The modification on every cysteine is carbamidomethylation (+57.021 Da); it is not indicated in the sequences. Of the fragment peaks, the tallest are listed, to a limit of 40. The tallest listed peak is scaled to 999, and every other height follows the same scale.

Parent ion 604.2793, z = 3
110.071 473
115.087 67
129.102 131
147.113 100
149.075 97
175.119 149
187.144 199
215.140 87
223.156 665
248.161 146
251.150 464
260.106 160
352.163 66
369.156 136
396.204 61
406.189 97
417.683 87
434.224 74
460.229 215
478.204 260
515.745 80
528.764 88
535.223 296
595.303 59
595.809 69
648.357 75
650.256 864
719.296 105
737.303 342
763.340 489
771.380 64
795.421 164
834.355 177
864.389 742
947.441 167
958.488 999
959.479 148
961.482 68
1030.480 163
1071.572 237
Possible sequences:
  MQPHGADPLTLDECAR 0.99
Theoretical neutral mass: 1809.8138 Da
Precursor mass error: +1.3 ppm
Matched intensity: 53%
Backbone bonds with an ion: 8 of 15
Precursor neutral mass: 1809.816 Da
Peak assignments:
mz,ion
650.256,y5+
864.389,y7+
763.340,y6+
110.071,immonium H
737.303,b7+
478.204,int(PHGAD)
187.144,int(LT-CO)
834.355,b8+
947.441,b9+
1030.480,b10-H2O+
260.106,b2+
175.119,y1+
369.156,b7++
719.296,b7-H2O+
406.189,y3+
528.764,y9-H2O++
215.140,int(LT)
417.683,b8++
515.745,b10-H2O++
Likely co-fragmented peptide: HIYFITGETK (2+, m/z 604.82): y1+ 147.113, y2+ 248.161, b2+ 251.150, y4+ 434.224, y6+ 648.357, y7+ 795.421, y8+ 958.488, b8+ 961.482, y9+ 1071.572

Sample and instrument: The sample material stems from Mus musculus. The sample: material: primary myoblasts; genotype: floxed control (Tnf flox); time: 2 days differentiation; extract: nuclear protein fraction. Enzyme used for proteolysis: trypsin. Setup: Orbitrap Exploris 480, HCD.